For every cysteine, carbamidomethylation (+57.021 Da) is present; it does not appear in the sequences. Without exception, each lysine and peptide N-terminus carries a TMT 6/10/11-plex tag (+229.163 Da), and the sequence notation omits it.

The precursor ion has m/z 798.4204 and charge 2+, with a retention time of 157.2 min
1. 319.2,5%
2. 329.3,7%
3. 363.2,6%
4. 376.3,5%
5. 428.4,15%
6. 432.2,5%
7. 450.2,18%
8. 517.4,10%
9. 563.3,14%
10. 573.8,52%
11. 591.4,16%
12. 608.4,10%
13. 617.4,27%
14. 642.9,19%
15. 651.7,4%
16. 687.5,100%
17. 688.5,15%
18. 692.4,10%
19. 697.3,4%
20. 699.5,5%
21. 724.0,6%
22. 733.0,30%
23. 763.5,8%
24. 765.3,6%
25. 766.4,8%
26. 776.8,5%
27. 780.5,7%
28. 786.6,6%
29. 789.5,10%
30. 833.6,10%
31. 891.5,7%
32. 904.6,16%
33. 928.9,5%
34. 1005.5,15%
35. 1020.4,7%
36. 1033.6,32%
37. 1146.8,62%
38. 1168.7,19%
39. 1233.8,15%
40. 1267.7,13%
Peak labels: b(1) (329.3) | y(3) (363.2) | b(2) (428.4) | y(4) (450.2) | y(5) (563.3) | b(3) (591.4) | b(5)-H2O (687.5) | b(5)-H2O+i (688.5) | y(6) (692.4) | y(7) (763.5) | precursor-H2O^2 (789.5) | b(7) (833.6) | y(9) (891.5) | b(8) (904.6) | y(11) (1005.5) | b(9) (1033.6) | b(10) (1146.8) | y(12) (1168.7) | b(11) (1233.8) | y(13) (1267.7)
Interpretation: VVYGGGAAEISCAL
Probability correct: 99%
Formula: C67[13C]4H115N16[15N]O22S
Calculated mass: 1594.8228 Da
Precursor error: +2.2 ppm
Organism: Homo sapiens
Order not fixed by the main ion series: G6-A7, C12-L14

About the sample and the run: Sample species: Homo sapiens. Conditions of this sample: run type: fraction series; strain: Jurkat; material: cells; health: T-cell acute lymphoblastic leukemia cell line; time: 4 hours; tmt channels: vehicle (DMSO) x3, ALV1 1 µM, ALV2 1 µM; fraction: 18. Digestion protease: trypsin. Spectra from Orbitrap Fusion Lumos, fragmentation method CID. Fragment tolerance: 0.5 m/z.